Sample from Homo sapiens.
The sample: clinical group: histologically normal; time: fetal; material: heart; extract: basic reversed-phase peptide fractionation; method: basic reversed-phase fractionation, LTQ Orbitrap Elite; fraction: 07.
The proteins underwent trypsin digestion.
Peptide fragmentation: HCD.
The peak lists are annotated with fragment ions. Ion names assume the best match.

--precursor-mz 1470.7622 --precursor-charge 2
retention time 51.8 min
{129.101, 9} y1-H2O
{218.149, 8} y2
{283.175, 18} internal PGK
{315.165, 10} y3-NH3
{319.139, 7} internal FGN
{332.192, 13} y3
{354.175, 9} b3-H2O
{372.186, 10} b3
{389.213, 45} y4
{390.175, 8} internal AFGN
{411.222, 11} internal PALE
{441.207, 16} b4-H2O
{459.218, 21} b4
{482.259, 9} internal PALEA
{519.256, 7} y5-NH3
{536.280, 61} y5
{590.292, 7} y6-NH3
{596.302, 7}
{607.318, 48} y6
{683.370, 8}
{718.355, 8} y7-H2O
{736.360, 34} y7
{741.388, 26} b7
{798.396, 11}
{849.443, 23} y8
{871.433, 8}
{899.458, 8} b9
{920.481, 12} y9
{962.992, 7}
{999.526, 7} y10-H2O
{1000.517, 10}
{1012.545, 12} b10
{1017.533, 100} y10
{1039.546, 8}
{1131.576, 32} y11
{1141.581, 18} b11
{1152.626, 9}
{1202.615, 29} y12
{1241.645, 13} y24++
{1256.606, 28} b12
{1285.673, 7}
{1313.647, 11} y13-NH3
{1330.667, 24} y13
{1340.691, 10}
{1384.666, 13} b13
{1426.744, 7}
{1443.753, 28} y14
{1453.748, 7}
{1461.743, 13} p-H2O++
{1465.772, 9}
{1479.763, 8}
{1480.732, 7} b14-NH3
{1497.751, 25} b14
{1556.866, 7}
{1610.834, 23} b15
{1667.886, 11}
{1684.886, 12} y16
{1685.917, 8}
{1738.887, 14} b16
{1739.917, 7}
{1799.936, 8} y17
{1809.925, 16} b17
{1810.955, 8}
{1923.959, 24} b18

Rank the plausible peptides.
KDQSPGKGTLEDQIIQANPALEAFGNAK (confident, 99%)

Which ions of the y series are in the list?
y2, y3, y4, y5, y6, y7, y8, y9, y10, y11, y12, y13, y14, y16, y17 and y24.

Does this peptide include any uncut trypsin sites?
n = 2; after K1 and K7.

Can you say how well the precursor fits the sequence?
The m/z calculates to 1470.7567, so the error is +3.7 ppm.

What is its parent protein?
Myosin-7 (MYH7, P12883), residues 207 to 234.